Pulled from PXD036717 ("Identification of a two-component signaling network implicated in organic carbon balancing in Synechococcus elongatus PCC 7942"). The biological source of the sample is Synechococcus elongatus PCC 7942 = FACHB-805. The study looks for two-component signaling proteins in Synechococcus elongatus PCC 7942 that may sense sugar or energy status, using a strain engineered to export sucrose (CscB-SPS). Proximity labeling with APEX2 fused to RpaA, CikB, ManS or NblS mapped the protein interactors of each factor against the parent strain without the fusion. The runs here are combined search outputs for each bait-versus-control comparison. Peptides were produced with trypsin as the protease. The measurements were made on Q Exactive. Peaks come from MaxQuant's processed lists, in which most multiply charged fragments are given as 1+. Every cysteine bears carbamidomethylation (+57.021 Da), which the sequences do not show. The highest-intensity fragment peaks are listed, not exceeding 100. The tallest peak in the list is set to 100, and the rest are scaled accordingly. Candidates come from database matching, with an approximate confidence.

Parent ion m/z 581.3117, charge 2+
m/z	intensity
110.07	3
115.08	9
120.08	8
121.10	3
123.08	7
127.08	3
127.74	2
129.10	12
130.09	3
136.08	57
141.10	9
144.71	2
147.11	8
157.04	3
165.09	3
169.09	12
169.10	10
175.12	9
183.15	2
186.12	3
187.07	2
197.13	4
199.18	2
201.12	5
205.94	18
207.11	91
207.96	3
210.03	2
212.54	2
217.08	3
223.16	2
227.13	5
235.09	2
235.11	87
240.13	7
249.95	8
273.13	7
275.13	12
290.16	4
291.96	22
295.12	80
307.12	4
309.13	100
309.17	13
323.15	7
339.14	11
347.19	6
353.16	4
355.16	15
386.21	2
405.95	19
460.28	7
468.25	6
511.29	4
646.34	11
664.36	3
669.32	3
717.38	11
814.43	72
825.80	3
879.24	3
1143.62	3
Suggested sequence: AYLPAADLAEK - near certain
Chemical formula: C53H84N12O17
Monoisotopic mass: 1160.6077 Da
Bonds covered: 7 of 10
Protein's organism: Synechococcus elongatus
Measured neutral mass: 1160.609 Da
Peak identities:
207.11 → a2
235.11 → b2
814.43 → y8
136.08 → imm(Y)
355.16 → internal PAAD
129.10 → y1-18
717.38 → y7
646.34 → y6
169.10 → internal PA
141.10 → internal PA-28
147.11 → y1
460.28 → y4
240.13 → internal PAA
468.25 → internal PAADL
347.19 → y3
130.09 → y1-17
187.07 → internal AD